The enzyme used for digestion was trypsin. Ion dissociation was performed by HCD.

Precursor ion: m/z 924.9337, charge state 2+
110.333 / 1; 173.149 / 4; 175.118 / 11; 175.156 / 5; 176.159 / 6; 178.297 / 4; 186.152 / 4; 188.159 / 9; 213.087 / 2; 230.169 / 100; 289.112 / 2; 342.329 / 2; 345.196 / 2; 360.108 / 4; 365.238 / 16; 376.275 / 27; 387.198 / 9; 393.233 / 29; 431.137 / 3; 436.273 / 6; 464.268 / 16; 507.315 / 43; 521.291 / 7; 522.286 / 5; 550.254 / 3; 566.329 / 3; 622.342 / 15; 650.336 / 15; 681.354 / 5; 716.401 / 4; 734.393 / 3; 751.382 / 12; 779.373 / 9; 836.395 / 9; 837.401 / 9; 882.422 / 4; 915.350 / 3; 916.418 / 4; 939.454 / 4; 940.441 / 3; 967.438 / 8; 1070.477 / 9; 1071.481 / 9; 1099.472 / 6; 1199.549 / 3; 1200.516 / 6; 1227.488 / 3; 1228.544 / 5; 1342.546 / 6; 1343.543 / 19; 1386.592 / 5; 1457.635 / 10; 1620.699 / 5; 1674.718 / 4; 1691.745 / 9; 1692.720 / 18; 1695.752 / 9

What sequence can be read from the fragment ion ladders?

The precursor appears at m/z 924.9337 with charge 2+; its neutral mass is 1847.853 Da.

The y ions, taken from the C-terminus, build up from water plus a proton (19.018):
y1 376.275: +357.257 = K(+229.16)
y2 507.315: +131.040 = M
y3 622.342: +115.027 = D
y4 751.382: +129.040 = E
y5 882.422: +131.040 = M
y7 1070.477: +188.055 = possibly G + M (order not shown)
Gap from the last y ion to MH+: 778.38 = a gap of unknown composition

Here is the b series, read from the N-terminus and starting from a proton (1.007):
b1 393.233: +392.226 = Y with the terminal +229.16
b2 464.268: +71.035 = A
b3 521.291: +57.023 = G
b4 650.336: +129.045 = E
b5 779.373: +129.037 = E
b6 836.395: +57.022 = G
b7 967.438: +131.043 = M
b 1342.546: +375.108 = a gap of unknown composition
Delta mass, final b ion to full peptide (MH+ minus water): 488.30 = possibly K(+229.16) + M (order not shown)

The match is the peptide [TMT6plex]-YAGEEGMMEDMK[TMT6plex]. Its calculated mass is 1847.851 Da.

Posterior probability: 99%
Fragment matches:
376.275: y1
507.315: y2
622.342: y3
751.382: y4
882.422: y5
1070.477: y7
393.233: b1
464.268: b2
521.291: b3
650.336: b4
779.373: b5
836.395: b6
967.438: b7
1342.546: b10
365.238: a1
436.273: a2
916.418: p-NH3^2
230.169: intact tag
837.401: b6 isotope
1071.481: y7 isotope